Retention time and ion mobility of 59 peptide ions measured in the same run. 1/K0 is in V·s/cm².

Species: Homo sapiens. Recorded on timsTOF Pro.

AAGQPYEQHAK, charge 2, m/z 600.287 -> 1/K0 0.904, RT 1.8 min
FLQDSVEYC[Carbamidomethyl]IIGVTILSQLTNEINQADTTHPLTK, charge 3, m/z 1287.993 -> 1/K0 1.182, RT 110.9 min
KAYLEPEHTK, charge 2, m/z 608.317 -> 1/K0 0.911, RT 10.2 min
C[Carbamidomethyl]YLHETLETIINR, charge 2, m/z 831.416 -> 1/K0 1.107, RT 61.2 min
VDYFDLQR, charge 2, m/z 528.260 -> 1/K0 0.860, RT 53.0 min
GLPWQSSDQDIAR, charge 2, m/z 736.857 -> 1/K0 1.022, RT 53.2 min
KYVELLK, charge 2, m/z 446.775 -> 1/K0 0.857, RT 31.5 min
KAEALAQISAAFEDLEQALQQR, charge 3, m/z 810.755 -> 1/K0 0.971, RT 104.4 min
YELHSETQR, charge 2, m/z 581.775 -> 1/K0 0.903, RT 16.7 min
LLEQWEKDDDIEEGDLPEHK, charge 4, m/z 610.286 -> 1/K0 0.870, RT 55.5 min
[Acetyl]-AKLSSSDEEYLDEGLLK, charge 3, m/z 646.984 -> 1/K0 0.854, RT 69.4 min
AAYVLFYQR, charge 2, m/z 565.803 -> 1/K0 0.913, RT 56.7 min
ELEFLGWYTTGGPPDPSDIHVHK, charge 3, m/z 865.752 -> 1/K0 1.054, RT 77.8 min
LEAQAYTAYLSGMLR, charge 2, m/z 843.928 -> 1/K0 1.070, RT 83.0 min
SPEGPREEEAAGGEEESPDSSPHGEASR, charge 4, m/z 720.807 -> 1/K0 0.910, RT 24.5 min
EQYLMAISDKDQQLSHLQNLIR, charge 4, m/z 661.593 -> 1/K0 0.961, RT 75.1 min
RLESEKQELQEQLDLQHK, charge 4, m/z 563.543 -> 1/K0 0.875, RT 38.5 min
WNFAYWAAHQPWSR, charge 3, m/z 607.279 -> 1/K0 0.832, RT 76.3 min
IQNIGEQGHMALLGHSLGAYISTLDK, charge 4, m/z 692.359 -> 1/K0 0.947, RT 77.2 min
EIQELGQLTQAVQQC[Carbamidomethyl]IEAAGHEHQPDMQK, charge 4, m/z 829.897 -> 1/K0 1.012, RT 83.6 min
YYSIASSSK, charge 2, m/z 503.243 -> 1/K0 0.852, RT 25.7 min
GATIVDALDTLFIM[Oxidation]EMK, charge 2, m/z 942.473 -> 1/K0 1.145, RT 109.1 min
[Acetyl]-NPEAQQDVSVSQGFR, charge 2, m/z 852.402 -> 1/K0 1.121, RT 48.3 min
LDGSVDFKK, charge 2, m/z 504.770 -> 1/K0 0.854, RT 25.8 min
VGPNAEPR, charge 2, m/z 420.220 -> 1/K0 0.779, RT 15.3 min
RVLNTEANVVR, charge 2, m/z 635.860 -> 1/K0 0.978, RT 26.4 min
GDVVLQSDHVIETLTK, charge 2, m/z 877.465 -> 1/K0 1.208, RT 62.8 min
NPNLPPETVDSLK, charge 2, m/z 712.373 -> 1/K0 1.010, RT 49.4 min
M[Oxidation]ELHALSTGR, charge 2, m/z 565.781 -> 1/K0 0.899, RT 23.2 min
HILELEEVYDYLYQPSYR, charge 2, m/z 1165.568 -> 1/K0 1.272, RT 90.3 min
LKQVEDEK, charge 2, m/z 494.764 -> 1/K0 0.843, RT 0.2 min
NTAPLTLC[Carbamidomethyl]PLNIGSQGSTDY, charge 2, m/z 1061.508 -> 1/K0 1.199, RT 85.3 min
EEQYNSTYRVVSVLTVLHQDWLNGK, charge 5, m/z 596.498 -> 1/K0 0.876, RT 84.1 min
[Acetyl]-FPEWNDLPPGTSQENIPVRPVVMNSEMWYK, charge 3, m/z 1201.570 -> 1/K0 1.144, RT 81.2 min
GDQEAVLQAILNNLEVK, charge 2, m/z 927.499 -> 1/K0 1.089, RT 103.4 min
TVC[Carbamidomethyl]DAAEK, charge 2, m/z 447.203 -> 1/K0 0.775, RT 3.0 min
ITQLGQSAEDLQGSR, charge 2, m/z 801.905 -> 1/K0 1.043, RT 40.0 min
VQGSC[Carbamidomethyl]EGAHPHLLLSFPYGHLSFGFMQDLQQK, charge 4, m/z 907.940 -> 1/K0 1.133, RT 87.5 min
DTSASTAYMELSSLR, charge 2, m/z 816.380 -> 1/K0 1.064, RT 68.6 min
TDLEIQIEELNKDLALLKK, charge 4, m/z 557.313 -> 1/K0 0.815, RT 86.7 min
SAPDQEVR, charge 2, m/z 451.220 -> 1/K0 0.797, RT 11.7 min
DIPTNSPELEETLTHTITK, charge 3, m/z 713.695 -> 1/K0 0.962, RT 69.1 min
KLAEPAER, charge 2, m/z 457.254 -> 1/K0 0.807, RT 7.0 min
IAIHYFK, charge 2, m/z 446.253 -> 1/K0 0.832, RT 38.0 min
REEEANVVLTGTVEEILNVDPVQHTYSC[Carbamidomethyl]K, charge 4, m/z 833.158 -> 1/K0 1.036, RT 89.3 min
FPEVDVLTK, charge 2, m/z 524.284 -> 1/K0 0.852, RT 59.2 min
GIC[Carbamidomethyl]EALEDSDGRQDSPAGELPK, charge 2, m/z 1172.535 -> 1/K0 1.309, RT 52.3 min
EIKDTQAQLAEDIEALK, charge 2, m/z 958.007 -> 1/K0 1.166, RT 67.4 min
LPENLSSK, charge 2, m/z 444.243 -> 1/K0 0.779, RT 15.1 min
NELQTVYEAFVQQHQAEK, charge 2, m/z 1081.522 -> 1/K0 1.291, RT 72.2 min
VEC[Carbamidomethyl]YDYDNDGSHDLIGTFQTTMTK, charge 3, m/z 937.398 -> 1/K0 1.030, RT 68.3 min
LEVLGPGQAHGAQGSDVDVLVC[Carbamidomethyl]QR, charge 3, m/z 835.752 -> 1/K0 0.988, RT 59.5 min
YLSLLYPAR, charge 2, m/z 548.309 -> 1/K0 0.903, RT 62.9 min
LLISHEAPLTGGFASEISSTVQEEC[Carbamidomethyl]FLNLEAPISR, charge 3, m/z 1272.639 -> 1/K0 1.173, RT 100.7 min
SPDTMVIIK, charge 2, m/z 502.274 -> 1/K0 0.838, RT 45.4 min
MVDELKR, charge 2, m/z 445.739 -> 1/K0 0.805, RT 19.3 min
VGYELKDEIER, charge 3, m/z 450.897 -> 1/K0 0.763, RT 40.0 min
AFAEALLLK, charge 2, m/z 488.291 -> 1/K0 0.858, RT 63.9 min
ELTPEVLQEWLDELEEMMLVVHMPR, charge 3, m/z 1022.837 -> 1/K0 1.177, RT 114.4 min